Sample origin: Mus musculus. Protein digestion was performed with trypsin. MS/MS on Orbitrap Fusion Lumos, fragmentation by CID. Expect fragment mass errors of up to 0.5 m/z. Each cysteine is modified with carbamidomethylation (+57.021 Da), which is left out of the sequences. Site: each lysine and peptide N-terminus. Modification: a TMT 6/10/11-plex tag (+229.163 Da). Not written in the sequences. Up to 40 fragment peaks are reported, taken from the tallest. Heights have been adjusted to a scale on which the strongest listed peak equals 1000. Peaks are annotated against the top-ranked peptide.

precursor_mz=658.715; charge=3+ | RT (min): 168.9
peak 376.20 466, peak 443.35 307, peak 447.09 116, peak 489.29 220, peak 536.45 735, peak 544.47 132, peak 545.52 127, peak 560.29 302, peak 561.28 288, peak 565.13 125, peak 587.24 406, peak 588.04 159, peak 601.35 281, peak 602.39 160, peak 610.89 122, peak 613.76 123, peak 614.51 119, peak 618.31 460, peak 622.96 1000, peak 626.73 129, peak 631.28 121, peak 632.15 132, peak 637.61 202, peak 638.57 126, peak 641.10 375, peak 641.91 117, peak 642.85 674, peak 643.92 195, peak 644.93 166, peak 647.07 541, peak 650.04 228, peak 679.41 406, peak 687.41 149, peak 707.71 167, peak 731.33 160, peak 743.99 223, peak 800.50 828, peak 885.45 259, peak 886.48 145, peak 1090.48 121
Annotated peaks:
  376.20 y_1
  560.29 y_3
  885.45 y_6
  443.35 y_6²⁺
  544.47 y_8²⁺
  601.35 y_9²⁺
  618.31 b_4
  536.45 b_9-H2O²⁺
  707.71 b_12²⁺ or y_12²⁺
  886.48 y_6 iso1
Hits:
1) M(ox)LAGGVLTTPLDPSK | 0.95
Modified residues: oxidation on M1 | Formula: C82[13C]8H154N18[15N]2O26S | Matched intensity: 29% | Backbone bonds with an ion: 6 of 14 | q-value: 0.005 | Neutral mass: 1973.123 Da